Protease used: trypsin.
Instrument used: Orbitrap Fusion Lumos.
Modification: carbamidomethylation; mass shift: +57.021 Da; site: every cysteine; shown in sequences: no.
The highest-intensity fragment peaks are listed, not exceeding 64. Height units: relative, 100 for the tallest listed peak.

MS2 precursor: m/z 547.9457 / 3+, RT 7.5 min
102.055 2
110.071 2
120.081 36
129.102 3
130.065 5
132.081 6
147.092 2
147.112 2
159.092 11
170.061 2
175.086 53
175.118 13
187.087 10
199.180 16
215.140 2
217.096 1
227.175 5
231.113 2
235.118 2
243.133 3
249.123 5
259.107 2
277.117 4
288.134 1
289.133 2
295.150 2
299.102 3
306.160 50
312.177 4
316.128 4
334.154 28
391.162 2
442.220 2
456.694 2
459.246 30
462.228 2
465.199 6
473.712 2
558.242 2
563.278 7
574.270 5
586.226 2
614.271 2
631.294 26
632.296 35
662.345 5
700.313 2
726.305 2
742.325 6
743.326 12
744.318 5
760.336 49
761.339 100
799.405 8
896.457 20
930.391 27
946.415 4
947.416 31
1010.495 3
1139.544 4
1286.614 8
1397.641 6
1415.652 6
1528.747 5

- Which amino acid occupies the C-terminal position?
  The residue is lysine (K).

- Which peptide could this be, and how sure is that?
  * ILEFENPHVTSNNK 99%

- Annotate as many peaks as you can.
  147.11 is y1 +K; 462.23 is y4 +SNN; 563.28 is y5 +T; 662.35 is y6 +V; 799.41 is y7 +H; 896.46 is y8 +P; 1010.50 is y9 +N; 1139.54 is y10 +E; 1286.61 is y11 +F; 1415.65 is y12 +E; 1528.75 is y13 +L; 227.18 is b2 +IL; 129.10 is y1-H2O; 1397.64 is y12-H2O; 199.18 is a2; 102.06 is imm. E; 110.07 is imm. H; 120.08 is imm. F

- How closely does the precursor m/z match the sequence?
  Calculation gives m/z 547.9459, hence an error of -0.3 ppm.

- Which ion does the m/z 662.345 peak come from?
  The signal at m/z 662.345 is annotated y6: the last 6 residues (VTSNNK), charge 1+.